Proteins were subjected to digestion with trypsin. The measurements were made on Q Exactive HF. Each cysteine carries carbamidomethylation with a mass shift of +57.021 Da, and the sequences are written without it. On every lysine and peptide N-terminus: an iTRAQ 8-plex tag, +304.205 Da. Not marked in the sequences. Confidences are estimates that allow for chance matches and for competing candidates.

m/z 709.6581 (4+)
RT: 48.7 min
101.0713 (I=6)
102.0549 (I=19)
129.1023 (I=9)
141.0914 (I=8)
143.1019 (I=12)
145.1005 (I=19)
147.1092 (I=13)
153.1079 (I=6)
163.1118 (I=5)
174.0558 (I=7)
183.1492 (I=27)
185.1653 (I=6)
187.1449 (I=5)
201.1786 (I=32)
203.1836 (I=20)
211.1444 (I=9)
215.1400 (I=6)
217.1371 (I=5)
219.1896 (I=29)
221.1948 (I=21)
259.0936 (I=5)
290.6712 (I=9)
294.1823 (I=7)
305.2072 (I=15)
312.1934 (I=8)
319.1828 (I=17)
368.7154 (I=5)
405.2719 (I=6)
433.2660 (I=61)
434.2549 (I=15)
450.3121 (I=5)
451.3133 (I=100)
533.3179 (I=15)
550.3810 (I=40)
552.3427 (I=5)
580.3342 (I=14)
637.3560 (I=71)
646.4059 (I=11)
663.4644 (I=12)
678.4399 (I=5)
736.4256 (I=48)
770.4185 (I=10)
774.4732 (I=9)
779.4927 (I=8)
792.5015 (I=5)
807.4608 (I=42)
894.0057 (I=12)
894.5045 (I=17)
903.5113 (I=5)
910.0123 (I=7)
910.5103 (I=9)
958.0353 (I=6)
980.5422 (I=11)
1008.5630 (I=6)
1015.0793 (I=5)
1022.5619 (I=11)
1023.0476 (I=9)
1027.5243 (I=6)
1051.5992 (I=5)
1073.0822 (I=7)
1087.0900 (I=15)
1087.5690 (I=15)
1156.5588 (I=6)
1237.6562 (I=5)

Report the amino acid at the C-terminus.
Lysine, K.

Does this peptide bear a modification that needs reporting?
None to report.

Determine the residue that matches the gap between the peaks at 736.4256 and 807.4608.
That is a gap of 71.0352, so it matches alanine (A) (residue mass 71.0371).

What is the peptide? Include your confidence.
1) QFGVAPITIARNVDQEELVK: 99%

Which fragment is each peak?
y1 +K = 451.31 | y2 +V = 550.38 | y3 +L = 663.46 | y4 +E = 792.50 | y13++ = 910.01 | y15++ +PI = 1015.08 | b1 +Q = 433.27 | b2 +F = 580.33 | b3 +G = 637.36 | b4 +V = 736.43 | b5 +A = 807.46 | b14++ = 894.01 | b15++ +Q = 958.04 | b16++ +E = 1022.56 | b17++ +E = 1087.09 | a1 = 405.27 | a2 = 552.34 | internal-PI-CO = 183.15 | internal-PI = 211.14 | imm. Q = 101.07 | imm. E = 102.05 | b14++ M+1 = 894.50 | y13++ M+1 = 910.51